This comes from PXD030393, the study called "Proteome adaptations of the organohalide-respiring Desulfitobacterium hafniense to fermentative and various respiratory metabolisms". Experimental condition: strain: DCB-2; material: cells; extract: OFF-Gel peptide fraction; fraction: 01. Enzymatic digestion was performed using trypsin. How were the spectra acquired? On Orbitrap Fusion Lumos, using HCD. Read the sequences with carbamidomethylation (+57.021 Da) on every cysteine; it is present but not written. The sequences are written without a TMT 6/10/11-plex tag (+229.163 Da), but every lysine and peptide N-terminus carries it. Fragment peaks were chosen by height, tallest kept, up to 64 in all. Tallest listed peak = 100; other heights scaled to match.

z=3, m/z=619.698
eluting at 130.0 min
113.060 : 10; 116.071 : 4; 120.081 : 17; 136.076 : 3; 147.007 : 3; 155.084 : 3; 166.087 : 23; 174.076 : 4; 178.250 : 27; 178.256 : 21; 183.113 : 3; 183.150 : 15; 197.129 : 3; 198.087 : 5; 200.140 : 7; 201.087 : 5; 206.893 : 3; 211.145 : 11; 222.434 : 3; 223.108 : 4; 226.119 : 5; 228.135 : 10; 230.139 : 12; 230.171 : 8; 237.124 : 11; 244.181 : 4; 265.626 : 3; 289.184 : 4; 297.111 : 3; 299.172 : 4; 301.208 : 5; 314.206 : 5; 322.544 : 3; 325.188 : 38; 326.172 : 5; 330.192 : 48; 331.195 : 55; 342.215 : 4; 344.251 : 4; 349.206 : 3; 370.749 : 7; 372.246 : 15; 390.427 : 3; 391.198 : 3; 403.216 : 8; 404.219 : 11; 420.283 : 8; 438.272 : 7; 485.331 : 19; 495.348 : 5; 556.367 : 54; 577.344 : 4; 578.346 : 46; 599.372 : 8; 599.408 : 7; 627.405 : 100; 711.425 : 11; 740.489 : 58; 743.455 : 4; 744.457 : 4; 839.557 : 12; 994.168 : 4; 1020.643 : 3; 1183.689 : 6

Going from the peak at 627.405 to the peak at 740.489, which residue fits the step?
They sit 113.084 apart, and that matches leucine or isoleucine (L/I) (residue mass 113.084).

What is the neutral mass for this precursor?
From (m/z − 1.00728) × 3 we get 1856.072 Da.

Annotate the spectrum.
166.087 is y1; 237.124 is y2; 301.208 is b1; 372.246 is b2; 485.331 is b3; 556.367 is b4; 627.405 is b5; 740.489 is b6; 839.557 is b7; 1183.689 is b11; 344.251 is a2; 599.408 is a5; 183.150 is int(PL-CO); 200.140 is int(LN-CO); 201.087 is int(AE); 211.145 is int(PL); 228.135 is int(LN); 299.172 is int(NIA); 325.188 is int(PLN); 438.272 is int(PLNI); 120.081 is immonium F; 230.171 is cleaved tag

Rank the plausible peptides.
AAIAALVGSAEPLNIAF (very strong)

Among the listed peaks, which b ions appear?
b1, b2, b3, b4, b5, b6, b7 and b11.